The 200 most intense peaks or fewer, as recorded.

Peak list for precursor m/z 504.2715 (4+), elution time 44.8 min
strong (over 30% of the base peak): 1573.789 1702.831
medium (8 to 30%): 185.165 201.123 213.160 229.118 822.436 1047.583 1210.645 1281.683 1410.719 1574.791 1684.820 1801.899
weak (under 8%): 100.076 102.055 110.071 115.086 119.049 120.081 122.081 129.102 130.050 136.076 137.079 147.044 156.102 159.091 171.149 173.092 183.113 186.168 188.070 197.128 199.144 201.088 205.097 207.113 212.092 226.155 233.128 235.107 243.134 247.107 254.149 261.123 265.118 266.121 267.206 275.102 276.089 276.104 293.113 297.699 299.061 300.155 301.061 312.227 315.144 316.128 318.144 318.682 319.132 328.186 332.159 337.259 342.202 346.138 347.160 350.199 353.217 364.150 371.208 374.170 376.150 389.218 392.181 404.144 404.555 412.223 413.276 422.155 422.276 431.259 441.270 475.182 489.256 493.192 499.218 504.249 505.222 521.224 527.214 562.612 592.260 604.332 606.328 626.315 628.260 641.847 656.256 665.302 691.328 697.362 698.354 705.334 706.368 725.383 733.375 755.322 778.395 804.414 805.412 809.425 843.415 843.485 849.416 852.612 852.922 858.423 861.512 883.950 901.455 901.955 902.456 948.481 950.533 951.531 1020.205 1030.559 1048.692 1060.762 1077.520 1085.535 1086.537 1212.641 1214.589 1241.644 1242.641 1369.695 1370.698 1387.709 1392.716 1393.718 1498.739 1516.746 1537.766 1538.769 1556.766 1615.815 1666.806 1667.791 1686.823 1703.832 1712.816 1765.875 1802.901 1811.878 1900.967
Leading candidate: LVVEYEAYPKPVHRQW
Confidence in the match: 99%
Other candidates: -
PTMs: none
Molecular formula: C96H140N24O24
Calculated mass: 2013.0472 Da
Mass error: +4.8 ppm
Observed mass: 2013.057 Da
Interpreted peaks: 102.055 [E immonium]; 110.071 [H immonium]; 136.076 [Y immonium]; 137.079 [Y immonium M+1]; 159.091 [W immonium]; 171.149 [int. VV-CO]; 173.092 [int. EA-CO]; 185.165 [a2]; 186.168 [a2 M+1]; 197.128 [int. PV]; 199.144 [int. VV]; 201.088 [int. EA]; 201.123 [int. VE-CO]; 205.097 [y1]; 207.113 [int. AY-CO]; 213.160 [b2]; 226.155 [int. PK]; 229.118 [int. VE]; 233.128 [int. YP-CO]; 235.107 [int. AY]; 261.123 [int. YP]; 265.118 [int. EY-CO]; 266.121 [int. EY-CO M+1]; 275.102 [int. EY-H2O]; 276.104 [int. EY-H2O M+1]; 293.113 [int. EY]; 312.227 [b3]; 315.144 [y2-H2O]; 316.128 [y2-NH3]; 328.186 [int. VVE]; 332.159 [int. AYP]; 346.138 [int. YEA-H2O]; 364.150 [int. YEA]; 374.170 [int. VEY-H2O]; 389.218 [int. YPK]; 392.181 [int. VEY]; 404.144 [int. EYE-H2O]; 413.276 [a4]; 422.155 [int. EYE]; 422.276 [int. PKPV]; 441.270 [b4]; 489.256 [y3]; 493.192 [int. EYEA]; 521.224 [int. VEYE]; 527.214 [int. YEAY]; 604.332 [b5]; 626.315 [y4]; 725.383 [y5]; 733.375 [b6]; 778.395 [y12-H2O++]; 804.414 [b7]; 805.412 [b7 M+1]; 822.436 [y6]; 901.455 [y14++]; 901.955 [y14++ M+1]; 950.533 [y7]; 951.531 [y7 M+1]; 1030.559 [y8-NH3]; 1047.583 [y8]; 1210.645 [y9]; 1281.683 [y10]; 1392.716 [y11-H2O]; 1393.718 [y11-H2O M+1]; 1410.719 [y11]; 1556.766 [y12-NH3]; 1573.789 [y12]; 1574.791 [y12 M+1]; 1684.820 [y13-H2O]; 1702.831 [y13]; 1703.832 [y13 M+1]; 1801.899 [y14]; 1802.901 [y14 M+1]; 1900.967 [y15]

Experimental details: Sample source (organism): Bos taurus. Cell lysis, BoLA-I depletion then BoLA-DR immunoaffinity capture (ILA-21), acid elution, RP-HPLC fractionation with odd/even pooling; nanoLC-MS/MS on PepMap C18, HCD top20 on Orbitrap Fusion Lumos or Q Exactive HF-X. Digestion: none; peptides measured without protease treatment.